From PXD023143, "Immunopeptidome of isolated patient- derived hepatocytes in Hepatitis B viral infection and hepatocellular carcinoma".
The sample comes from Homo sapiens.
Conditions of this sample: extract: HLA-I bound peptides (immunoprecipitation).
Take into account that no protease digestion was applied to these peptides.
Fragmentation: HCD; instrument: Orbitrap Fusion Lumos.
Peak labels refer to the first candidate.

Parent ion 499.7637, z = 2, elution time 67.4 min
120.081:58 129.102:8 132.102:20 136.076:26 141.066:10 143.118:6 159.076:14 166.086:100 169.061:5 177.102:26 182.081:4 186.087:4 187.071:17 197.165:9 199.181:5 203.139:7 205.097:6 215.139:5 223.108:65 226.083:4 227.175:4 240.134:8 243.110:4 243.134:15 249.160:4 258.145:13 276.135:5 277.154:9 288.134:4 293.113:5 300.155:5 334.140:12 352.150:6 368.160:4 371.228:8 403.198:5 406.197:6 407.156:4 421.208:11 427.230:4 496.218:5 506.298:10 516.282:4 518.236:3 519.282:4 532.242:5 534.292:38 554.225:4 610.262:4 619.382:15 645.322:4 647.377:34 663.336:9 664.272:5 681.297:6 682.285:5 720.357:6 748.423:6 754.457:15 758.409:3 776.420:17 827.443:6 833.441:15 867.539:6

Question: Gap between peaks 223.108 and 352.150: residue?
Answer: With a residue mass of 129.043, glutamate (E) matches the gap of 129.042.

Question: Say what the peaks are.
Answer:
166.086,y1 +F
223.108,y2 +G
352.150,y3 +E
258.145,b2 +KE
421.208,b3 +Y
534.292,b4 +I
647.377,b5 +I
776.420,b6 +E
833.441,b7 +G
205.097,y2-18
334.140,y3-18
240.134,b2-18
403.198,b3-18
516.282,b4-18
758.409,b6-18
506.298,a4
619.382,a5
748.423,a6
159.076,internal EG-28
169.061,internal EG-18
187.071,internal EG
199.181,internal II-28
215.139,internal IE-28
227.175,internal II
243.134,internal IE
249.160,internal YI-28
277.154,internal YI
293.113,internal EY
300.155,internal IEG
406.197,internal EYI
519.282,internal EYII
120.081,imm F
136.076,imm Y

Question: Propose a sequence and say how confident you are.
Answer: KEYIIEGF (prob. 0.99)